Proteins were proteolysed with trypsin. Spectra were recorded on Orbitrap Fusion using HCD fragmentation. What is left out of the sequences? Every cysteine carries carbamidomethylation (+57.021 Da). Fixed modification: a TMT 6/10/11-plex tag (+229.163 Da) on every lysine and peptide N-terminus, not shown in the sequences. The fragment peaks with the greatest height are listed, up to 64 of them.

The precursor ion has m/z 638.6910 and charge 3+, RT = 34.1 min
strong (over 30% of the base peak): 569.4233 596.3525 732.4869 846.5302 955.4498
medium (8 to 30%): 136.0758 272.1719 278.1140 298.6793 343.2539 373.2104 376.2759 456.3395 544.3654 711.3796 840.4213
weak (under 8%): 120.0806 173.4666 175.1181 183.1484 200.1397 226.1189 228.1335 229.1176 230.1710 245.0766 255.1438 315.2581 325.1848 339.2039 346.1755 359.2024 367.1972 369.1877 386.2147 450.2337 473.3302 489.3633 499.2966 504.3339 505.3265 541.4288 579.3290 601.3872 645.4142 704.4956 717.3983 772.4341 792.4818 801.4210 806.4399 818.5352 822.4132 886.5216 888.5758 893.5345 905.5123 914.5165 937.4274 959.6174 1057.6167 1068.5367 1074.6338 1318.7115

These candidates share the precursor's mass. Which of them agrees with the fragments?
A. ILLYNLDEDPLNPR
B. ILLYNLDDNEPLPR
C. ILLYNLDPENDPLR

A, ILLYNLDEDPLNPR. Ion matches (b and y): 18 for A, 12 for B and 11 for C.

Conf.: secure
Fragment ions: y1 +R (175.1181) | y2 +P (272.1719) | y3 +N (386.2147) | y4 +L (499.2966) | y5 +P (596.3525) | y5^2+ (298.6793) | y6 +D (711.3796) | y7 +E (840.4213) | y8 +D (955.4498) | y9 +L (1068.5367) | b1 +I (343.2539) | b2 +L (456.3395) | b3 +L (569.4233) | b4 +Y (732.4869) | b5 +N (846.5302) | b6 +L (959.6174) | b7 +D (1074.6338) | b9 +ED (1318.7115) | y2-17 (255.1438) | y3-17 (369.1877) | y5-17 (579.3290) | y7-18 (822.4132) | b7-17 (1057.6167) | a1 (315.2581) | a3 (541.4288) | a4 (704.4956) | a5 (818.5352) | NL-28 internal (200.1397) | NL internal (228.1335) | LD internal (229.1176) | DE internal (245.0766) | YN internal (278.1140) | PLN internal (325.1848) | imm. Y (136.0758) | whole tag (230.1710)